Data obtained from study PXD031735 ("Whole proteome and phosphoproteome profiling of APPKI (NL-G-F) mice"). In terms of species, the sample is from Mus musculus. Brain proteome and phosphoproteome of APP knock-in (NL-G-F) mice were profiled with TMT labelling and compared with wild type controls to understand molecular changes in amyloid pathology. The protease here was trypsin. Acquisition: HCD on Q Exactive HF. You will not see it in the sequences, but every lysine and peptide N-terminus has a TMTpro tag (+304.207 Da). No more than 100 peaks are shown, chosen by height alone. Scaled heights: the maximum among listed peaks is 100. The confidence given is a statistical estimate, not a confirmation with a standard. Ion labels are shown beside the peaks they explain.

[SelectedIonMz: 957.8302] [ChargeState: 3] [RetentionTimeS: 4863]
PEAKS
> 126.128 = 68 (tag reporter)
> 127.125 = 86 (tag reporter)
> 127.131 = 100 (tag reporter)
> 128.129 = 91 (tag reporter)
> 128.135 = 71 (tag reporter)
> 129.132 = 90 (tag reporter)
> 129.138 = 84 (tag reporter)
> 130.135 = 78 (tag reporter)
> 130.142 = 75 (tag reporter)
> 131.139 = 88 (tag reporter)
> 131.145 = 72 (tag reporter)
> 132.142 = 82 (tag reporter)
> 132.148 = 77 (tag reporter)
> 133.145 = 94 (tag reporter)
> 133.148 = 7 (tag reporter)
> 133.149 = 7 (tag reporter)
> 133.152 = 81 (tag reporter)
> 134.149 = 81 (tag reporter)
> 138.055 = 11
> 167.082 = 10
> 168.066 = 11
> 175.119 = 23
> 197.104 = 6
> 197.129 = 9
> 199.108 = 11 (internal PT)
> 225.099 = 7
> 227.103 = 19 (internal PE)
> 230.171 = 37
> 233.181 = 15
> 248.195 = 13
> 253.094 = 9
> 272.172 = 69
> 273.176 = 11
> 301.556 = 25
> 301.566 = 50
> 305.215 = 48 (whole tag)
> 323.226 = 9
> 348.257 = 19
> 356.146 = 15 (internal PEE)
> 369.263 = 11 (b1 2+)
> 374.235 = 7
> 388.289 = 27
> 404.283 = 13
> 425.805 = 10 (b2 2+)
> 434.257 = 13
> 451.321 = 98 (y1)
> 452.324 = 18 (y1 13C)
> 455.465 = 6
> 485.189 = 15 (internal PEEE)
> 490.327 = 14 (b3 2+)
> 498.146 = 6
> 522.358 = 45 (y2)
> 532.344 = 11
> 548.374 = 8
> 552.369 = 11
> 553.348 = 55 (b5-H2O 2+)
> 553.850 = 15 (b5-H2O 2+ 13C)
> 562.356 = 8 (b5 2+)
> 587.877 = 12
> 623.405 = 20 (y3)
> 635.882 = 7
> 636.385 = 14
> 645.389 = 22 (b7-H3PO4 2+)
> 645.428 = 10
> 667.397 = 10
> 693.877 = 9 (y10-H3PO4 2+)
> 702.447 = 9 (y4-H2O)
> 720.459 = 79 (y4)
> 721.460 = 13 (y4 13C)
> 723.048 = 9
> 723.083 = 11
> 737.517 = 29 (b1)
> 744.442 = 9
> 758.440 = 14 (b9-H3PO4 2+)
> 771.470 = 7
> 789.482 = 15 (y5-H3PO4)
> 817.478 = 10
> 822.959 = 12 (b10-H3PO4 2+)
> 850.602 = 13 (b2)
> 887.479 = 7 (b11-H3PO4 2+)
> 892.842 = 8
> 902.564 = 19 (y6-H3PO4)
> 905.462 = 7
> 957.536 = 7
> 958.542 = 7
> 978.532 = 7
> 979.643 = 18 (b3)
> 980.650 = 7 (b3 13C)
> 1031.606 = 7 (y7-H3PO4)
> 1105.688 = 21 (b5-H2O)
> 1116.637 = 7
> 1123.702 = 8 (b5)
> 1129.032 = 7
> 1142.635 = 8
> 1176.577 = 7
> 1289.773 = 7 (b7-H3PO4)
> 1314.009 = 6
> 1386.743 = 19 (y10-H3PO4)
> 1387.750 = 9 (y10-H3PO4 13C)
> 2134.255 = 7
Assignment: KLEGSPS[Phospho]PEEELS[Phospho]PTAK (likely, 70%); alternatively KLEGS[Phospho]PSPEEELS[Phospho]PTAK (unlikely, 30%)
Same sequence; the site is what is uncertain.
Precursor neutral mass: 2870.469 Da